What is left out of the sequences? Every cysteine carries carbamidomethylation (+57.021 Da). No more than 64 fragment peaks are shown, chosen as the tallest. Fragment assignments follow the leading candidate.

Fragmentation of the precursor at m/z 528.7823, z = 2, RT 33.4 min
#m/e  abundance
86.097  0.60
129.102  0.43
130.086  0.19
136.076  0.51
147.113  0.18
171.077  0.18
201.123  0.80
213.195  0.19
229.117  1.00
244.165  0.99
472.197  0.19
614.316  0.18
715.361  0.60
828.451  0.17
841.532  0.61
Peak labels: y1 147.113; y2 244.165; y6 614.316; y7 715.361; y8 828.451; b2 229.117; y1-18 129.102; y1-17 130.086; a2 201.123; immonium L/I 86.097
Putative peptide: VEITGPTDPK (confidence 99%)
Modified residues: none; Chemical formula: C46H77N11O17; Mass error: +0.1 ppm; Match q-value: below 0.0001; Residues whose order the peaks leave open: V1-E2, G5-D8

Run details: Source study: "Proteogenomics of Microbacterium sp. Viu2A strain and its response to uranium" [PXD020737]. The sample was sourced from Microbacterium sp. Sample details: strain: Viu2A. enzyme=trypsin. What were the spectra measured on? Q Exactive HF.